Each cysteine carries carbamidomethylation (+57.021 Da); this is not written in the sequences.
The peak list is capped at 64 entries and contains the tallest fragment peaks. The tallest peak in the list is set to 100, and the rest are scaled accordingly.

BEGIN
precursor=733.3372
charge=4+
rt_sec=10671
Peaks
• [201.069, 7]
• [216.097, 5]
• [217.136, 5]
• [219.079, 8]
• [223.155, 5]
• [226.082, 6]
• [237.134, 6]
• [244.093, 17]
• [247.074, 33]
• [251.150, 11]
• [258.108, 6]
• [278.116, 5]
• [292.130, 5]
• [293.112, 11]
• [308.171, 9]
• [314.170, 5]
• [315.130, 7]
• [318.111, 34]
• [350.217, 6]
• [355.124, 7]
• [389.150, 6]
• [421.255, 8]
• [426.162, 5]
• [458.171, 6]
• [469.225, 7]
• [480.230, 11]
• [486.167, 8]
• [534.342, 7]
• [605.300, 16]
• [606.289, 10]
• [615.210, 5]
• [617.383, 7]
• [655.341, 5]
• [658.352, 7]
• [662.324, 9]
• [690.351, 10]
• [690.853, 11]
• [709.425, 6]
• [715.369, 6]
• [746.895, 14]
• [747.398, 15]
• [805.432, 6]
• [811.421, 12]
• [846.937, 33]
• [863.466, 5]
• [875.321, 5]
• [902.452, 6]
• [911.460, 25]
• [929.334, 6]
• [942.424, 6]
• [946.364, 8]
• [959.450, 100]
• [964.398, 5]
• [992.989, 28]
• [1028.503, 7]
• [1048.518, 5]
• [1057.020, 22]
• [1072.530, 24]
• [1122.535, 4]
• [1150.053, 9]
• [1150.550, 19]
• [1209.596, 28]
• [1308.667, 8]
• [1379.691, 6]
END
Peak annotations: y3 at 469.225, y4 at 606.289, y8 at 959.450, y8++ at 480.230, y9 at 1072.530, y10 at 1209.596, y10++ at 605.300, y11 at 1308.667, y12 at 1379.691, y12++ at 690.351, y13++ at 746.895, y14++ at 811.421, y15++ at 846.937, y16++ at 911.460, y17++ at 992.989, y17+++ at 662.324, y18++ at 1028.503, y19++ at 1057.020, y21++ at 1150.053, b2 at 247.074, b3 at 318.111, b4 at 389.150, b9 at 875.321, b10 at 946.364, y8-NH3 at 942.424, y16-H2O++ at 902.452, y19-NH3++ at 1048.518, b5-NH3 at 486.167, b6-NH3 at 615.210, b10-NH3 at 929.334, a2 at 219.079, int. NE-CO at 216.097, int. HL-CO at 223.155, int. NE-H2O at 226.082, int. VH at 237.134, int. NE at 244.093, int. HL at 251.150, int. DAA at 258.108, int. GAY at 292.130, int. YE at 293.112, int. AVH at 308.171, int. AEL at 314.170, int. ANE at 315.130, int. VHL at 350.217, int. LAVH at 421.255, y12++ iso1 at 690.853, y13++ iso1 at 747.398, y21++ iso1 at 1150.550
Top hit: MDAANEGEGAYEAELAVHLPQGAHYMR (99%)
Formula: C125H188N36O42S2; Bond coverage: 18 of 26; Source protein: Integrin alpha-IIb (ITGA2B, P08514); Taxon: Homo sapiens

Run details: The sample was taken from Homo sapiens. How were the ions fragmented? By HCD.